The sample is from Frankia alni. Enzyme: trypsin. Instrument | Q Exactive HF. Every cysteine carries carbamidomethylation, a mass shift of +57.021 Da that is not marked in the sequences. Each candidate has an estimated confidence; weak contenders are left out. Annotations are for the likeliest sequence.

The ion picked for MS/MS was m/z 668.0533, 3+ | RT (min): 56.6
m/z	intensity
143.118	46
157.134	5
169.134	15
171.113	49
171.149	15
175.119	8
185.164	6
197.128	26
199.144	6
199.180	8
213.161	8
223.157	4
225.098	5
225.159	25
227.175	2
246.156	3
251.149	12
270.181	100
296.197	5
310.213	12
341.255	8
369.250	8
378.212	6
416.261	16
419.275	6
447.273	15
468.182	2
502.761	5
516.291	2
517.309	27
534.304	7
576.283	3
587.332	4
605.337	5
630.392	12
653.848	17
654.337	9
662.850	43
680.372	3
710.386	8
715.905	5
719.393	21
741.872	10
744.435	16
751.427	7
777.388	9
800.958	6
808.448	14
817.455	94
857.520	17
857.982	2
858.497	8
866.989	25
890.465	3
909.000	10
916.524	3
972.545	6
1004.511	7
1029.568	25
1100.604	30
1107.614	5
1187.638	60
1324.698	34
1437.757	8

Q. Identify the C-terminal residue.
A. Arginine (R)

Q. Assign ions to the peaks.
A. 270.181: b3 | 817.455: y16++ | 1187.638: y12 | 171.113: b2 | 143.118: a2 | 662.850: y13++ | 1324.698: y13 | 1100.604: y11 | 517.309: y5 | 197.128: VP internal | 866.989: y17++ | 1029.568: y10 | 719.393: y14++ | 653.848: y13-H2O++ | 857.520: y8 | 744.435: y7 | 416.261: y4 | 447.273: PVIH internal | 169.134: VP-CO internal | 171.149: VV-CO internal | 808.448: y16-H2O++ | 310.213: PVI internal | 251.149: IH internal | 630.392: y6 | 654.337: y13-NH3++ | 175.119: y1 | 341.255: a4 | 213.161: LV internal | 369.250: b4 | 710.386: y14-H2O++ | 534.304: PVIHS internal | 199.144: VV internal | 972.545: y9 | 185.164: LV-CO internal | 296.197: VVP internal | 605.337: PVIHSA internal | 225.098: HS internal | 223.157: IH-CO internal | 246.156: y2 | 916.524: y18++ | 857.982: y17-H2O++

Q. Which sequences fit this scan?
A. GLVVPVIHSAGDLNLTGLAR (0.99)

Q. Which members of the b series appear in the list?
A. b2, b3 and b4.